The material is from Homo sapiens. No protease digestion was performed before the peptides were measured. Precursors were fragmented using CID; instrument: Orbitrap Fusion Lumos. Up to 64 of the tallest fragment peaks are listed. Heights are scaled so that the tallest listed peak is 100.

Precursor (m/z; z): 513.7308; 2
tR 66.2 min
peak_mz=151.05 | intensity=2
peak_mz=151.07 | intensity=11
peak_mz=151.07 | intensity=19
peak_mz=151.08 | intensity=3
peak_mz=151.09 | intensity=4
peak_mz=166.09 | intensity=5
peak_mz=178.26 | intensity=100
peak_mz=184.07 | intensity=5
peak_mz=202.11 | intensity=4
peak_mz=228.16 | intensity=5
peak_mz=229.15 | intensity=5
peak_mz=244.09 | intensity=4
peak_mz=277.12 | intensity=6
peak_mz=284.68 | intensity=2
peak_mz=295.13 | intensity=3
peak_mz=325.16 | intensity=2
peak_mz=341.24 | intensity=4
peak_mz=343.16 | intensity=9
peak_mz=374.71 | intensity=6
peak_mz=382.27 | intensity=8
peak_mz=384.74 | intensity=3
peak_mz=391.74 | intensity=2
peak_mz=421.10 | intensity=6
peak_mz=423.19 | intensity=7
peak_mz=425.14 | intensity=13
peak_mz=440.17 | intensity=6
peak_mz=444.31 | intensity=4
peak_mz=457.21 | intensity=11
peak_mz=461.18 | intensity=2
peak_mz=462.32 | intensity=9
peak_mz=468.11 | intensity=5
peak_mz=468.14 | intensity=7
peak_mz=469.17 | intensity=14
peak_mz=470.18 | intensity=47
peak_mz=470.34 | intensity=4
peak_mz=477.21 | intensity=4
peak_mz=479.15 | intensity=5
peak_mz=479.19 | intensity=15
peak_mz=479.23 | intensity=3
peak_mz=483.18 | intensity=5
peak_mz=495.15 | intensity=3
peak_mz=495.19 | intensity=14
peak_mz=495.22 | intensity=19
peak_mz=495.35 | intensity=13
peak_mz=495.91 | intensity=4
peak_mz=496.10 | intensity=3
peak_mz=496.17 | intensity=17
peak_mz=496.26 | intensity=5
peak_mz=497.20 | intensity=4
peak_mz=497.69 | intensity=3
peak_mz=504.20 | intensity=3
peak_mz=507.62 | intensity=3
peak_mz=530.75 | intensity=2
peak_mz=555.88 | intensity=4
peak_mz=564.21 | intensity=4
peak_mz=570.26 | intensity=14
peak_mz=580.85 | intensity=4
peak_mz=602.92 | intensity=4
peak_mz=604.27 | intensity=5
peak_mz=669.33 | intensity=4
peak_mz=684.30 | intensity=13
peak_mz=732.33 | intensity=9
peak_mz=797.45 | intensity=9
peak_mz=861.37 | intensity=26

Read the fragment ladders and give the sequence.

The precursor is at m/z 513.7308, its charge is 2+, and its neutral mass is 1025.447 Da.

We read the y series from the C-terminus, starting from water plus a proton (19.018):
y1 166.09: +147.07 = F
y2 295.13: +129.04 = E
y3 423.19: +128.06 = Q
y4 570.26: +147.07 = F
y5 684.30: +114.04 = N
End of the y ladder to MH+: 342.15 = residues left unassigned

b ladder (N-terminus first), start = proton (1.007):
b ion 244.09: +243.08 = perhaps D + Q, or E + N, or G + W (order unknown)
b ion 343.16: +99.07 = V
b ion 457.21: +114.05 = N
b ion 604.27: +147.06 = F
b ion 732.33: +128.06 = Q
b ion 861.37: +129.04 = E
The gap from the last b ion to the whole peptide (MH+, less water) is 147.07, which corresponds to F

Putting the steps together: [243.08]VNFQEF. This is not a full sequence.

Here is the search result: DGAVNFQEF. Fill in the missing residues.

243.08 Da is DGA, whose residues add up to 243.086.
Peptide mass: 1025.445 Da (calculated).

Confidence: 0.99
Interpreted peaks: b8 at 861.37 | y4 at 570.26 | y5 at 684.30 | b5 at 457.21 | b7 at 732.33 | b4 at 343.16 | y3 at 423.19 | y2-H2O at 277.12 | y1 at 166.09 | b6 at 604.27 | b3 at 244.09 | y2 at 295.13